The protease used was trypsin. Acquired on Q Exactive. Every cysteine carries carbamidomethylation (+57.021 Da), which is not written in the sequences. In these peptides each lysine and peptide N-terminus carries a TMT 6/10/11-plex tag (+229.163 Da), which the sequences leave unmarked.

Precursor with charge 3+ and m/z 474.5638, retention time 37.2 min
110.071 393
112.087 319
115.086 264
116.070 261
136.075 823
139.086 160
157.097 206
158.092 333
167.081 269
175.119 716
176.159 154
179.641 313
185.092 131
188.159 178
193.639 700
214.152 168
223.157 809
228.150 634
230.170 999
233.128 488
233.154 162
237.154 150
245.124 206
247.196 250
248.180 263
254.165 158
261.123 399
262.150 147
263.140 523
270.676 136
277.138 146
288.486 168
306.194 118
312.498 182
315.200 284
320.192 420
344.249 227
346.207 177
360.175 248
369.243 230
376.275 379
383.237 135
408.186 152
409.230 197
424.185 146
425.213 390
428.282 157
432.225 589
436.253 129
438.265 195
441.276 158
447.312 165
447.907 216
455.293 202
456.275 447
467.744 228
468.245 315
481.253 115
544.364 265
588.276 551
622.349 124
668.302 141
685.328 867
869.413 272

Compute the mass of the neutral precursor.
First m/z − 1.00728, then × 3: 1420.670 Da.

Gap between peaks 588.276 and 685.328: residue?
The residue matching the gap of 97.052 is proline (P), residue mass 97.053.

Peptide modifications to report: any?
Yes, phosphorylation on S2.

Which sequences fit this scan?
#1 RS(+79.97)PSPYYSR [probable]
#2 RSPS(+79.97)PYYSR [outside chance]
The fragments leave the site open.

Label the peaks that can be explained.
230.170: intact tag, 685.328: y5, 136.075: Imm-Y, 175.119: y1, 193.639: b1 2+, 228.150: b2-H3PO4 2+, 588.276: y4, 320.192: b4-H3PO4 2+, 425.213: y3, 158.092: y1-NH3, 112.087: Imm-R-NH3, 869.413: y7, 360.175: b4-H2O 2+, 245.124: y2-NH3, 455.293: b2-H3PO4, 408.186: y3-NH3, 262.150: y2, 277.138: b2 2+, 424.185: internal PYY, 668.302: y5-NH3

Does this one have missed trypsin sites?
1, C-terminal to R1.

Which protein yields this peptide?
Transformer-2 protein homolog alpha (TRA2A, Q13595), residues 259 to 267; the same sequence is also encoded elsewhere (other genes: 1).

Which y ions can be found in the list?
y1, y2, y3, y4, y5 and y7.

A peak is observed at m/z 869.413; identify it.
Assignment for m/z 869.413: y7, i.e. the last 7 residues (PSPYYSR), charge 1+.